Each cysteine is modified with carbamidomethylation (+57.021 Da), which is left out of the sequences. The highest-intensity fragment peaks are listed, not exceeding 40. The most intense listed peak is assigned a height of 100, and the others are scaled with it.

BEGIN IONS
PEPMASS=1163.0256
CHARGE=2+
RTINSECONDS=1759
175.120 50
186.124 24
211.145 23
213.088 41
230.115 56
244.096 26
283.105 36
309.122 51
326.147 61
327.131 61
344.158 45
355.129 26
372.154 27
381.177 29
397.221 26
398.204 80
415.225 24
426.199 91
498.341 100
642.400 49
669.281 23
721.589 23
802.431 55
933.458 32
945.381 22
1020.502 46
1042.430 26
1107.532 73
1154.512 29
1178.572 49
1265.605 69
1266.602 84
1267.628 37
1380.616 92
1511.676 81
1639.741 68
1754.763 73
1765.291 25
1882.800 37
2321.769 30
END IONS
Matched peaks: 175.120 [y(1)] | 211.145 [int PL] | 213.088 [b(2)-NH3] | 230.115 [b(2)] | 244.096 [int QD] | 326.147 [b(3)-H2O] | 327.131 [b(3)-NH3] | 344.158 [b(3)] | 372.154 [int QDQ] | 426.199 [b(4)-NH3] | 498.341 [y(4)] | 642.400 [y(6)] | 669.281 [b(6)-NH3] | 802.431 [y(7)] | 933.458 [y(8)] | 1020.502 [y(9)] | 1042.430 [b(9)-H2O] | 1107.532 [y(10)] | 1154.512 [precursor-NH3^2] | 1178.572 [y(11)] | 1265.605 [y(12)] | 1266.602 [y(12) M+1] | 1380.616 [y(13)] | 1511.676 [y(14)] | 1639.741 [y(15)] | 1754.763 [y(16)] | 1882.800 [y(17)]
Rank 1: QTNVQDQMDSASSMCGSPLIR
Chance of being right: 99%
Competing matches: none found
Modifications: only the fixed ones | Monoisotopic mass: 2324.0195 Da | Bond coverage: 16 of 20

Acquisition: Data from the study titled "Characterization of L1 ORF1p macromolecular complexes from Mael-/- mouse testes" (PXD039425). Organism: Mus musculus. Peptides were generated by digestion with trypsin. MS2 spectra: HCD, acquired on Q Exactive.